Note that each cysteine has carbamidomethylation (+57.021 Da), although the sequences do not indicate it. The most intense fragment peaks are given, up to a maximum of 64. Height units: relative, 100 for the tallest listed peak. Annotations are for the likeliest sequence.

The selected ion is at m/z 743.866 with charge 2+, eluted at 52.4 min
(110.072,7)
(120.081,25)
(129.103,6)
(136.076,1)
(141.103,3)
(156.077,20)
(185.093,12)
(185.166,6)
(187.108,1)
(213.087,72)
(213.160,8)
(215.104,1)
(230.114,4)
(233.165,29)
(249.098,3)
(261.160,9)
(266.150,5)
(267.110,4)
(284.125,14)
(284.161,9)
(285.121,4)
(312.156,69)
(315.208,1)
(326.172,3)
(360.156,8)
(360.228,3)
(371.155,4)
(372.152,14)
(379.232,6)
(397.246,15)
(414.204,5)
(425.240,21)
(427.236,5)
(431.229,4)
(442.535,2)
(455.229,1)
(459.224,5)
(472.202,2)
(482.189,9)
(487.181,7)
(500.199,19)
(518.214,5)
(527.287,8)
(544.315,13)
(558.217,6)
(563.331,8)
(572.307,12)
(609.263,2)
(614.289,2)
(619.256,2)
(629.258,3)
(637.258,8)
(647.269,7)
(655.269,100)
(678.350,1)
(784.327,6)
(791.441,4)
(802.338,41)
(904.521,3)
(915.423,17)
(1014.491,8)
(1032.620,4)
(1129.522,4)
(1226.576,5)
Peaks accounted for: 110.072 imm(H) | 120.081 imm(F) | 156.077 y_1 | 185.093 internal PD-CO | 185.166 internal VL-CO | 187.108 internal DV-CO | 213.087 internal PD | 213.160 internal VL | 215.104 internal DV | 233.165 a_2 | 261.160 b_2 | 267.110 y_2-H2O | 284.125 internal PAD | 285.121 y_2 | 312.156 internal PDV | 360.156 internal FPD | 360.228 internal VLF | 371.155 internal PADS | 372.152 y_3 | 425.240 internal PDVL | 455.229 b_4-H2O | 459.224 internal FPDV | 487.181 y_4 | 500.199 internal PADSE | 544.315 a_5 | 558.217 y_5 | 572.307 b_5 | 637.258 y_6-H2O | 655.269 y_6 | 784.327 y_7-H2O | 802.338 y_7 | 915.423 y_8 | 1014.491 y_9 | 1129.522 y_10 | 1226.576 y_11
Proposed peptide: LFPDVLFPADSEH (99%)
Calculated mass: 1485.7140 Da
Intensity explained: 82%
Bonds covered: 11 of 12
Source protein: Mitogen-activated protein kinase 8 (MAPK8, P45983)
Location: 274-286
Neutral mass: 1485.717 Da
Residues whose order the peaks leave open: L1-F2

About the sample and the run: organism=Homo sapiens. Fragmentation method: HCD.